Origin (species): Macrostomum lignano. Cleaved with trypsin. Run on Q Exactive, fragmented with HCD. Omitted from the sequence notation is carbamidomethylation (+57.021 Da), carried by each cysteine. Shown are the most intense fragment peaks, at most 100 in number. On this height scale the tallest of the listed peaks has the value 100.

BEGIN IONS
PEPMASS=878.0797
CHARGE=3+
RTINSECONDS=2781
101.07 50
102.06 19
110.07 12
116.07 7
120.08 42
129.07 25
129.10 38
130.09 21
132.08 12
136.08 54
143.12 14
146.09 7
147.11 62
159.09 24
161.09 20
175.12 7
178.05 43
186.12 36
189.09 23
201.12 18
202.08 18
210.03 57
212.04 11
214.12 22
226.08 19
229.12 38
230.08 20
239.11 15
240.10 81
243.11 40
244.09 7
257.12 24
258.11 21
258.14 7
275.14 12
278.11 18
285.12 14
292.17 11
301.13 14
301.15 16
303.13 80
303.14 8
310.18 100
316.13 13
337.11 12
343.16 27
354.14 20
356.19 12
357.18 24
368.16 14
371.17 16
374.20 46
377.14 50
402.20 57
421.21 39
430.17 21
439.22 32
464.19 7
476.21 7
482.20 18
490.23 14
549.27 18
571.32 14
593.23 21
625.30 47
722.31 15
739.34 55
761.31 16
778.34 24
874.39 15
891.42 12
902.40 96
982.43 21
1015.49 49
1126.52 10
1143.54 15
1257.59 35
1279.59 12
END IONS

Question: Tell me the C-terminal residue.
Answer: Lysine, K.

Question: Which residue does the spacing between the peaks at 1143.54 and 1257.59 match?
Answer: The distance between the peaks is 114.05, which fits the residue mass of asparagine (N), 114.04.

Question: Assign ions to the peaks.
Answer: 147.11 -> y1+; 310.18 -> y2+; 439.22 -> y3+; 625.30 -> y4+; 739.34 -> y5+; 902.40 -> y6+; 1015.49 -> y7+; 1143.54 -> y8+; 1257.59 -> y9+; 189.09 -> b2+; 303.13 -> b3+; 402.20 -> b4+; 549.27 -> b5+; 778.34 -> b7+; 891.42 -> b8+; 129.10 -> y1-H2O+; 130.09 -> y1-NH3+; 292.17 -> y2-H2O+; 421.21 -> y3-H2O+; 722.31 -> y5-NH3+; 1126.52 -> y8-NH3+; 285.12 -> b3-H2O+; 761.31 -> b7-NH3+; 874.39 -> b8-NH3+; 161.09 -> a2+; 275.14 -> a3+; 374.20 -> a4+; 186.12 -> NV-CO internal; 201.12 -> DI-CO internal; 202.08 -> SN internal; 214.12 -> NV internal; 229.12 -> DI internal; 230.08 -> ND internal; 240.10 -> EQ-H2O internal; 243.11 -> QN internal; 257.12 -> QQ internal; 258.11 -> EQ internal; 278.11 -> YN internal; 301.13 -> NW internal; 301.15 -> SNV internal; 316.13 -> WE internal; 343.16 -> NDI internal; 356.19 -> NQL internal; 357.18 -> VEQ internal; 371.17 -> QQN internal; 377.14 -> FND internal; 430.17 -> NWE internal; 464.19 -> YNW internal; 476.21 -> VFND internal; 490.23 -> FNDI internal; 593.23 -> YNWE internal; 101.07 -> imm(Q); 102.06 -> imm(E); 120.08 -> imm(F); 136.08 -> imm(Y); 159.09 -> imm(W)

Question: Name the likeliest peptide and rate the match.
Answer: TSNVFNDIVEQQNQLYNWEYK
Confidence: 0.99

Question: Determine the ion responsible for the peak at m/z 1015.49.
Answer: The peak at m/z 1015.49 comes from y7+, that is, the last 7 residues (LYNWEYK), charge 1+.

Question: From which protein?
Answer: Zonadhesin (A0A1I8GP21), residues 2413 to 2433; number of other genes with the same peptide: 3.

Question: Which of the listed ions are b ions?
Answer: b2, b3, b4, b5, b7 and b8.

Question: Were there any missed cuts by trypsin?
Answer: None.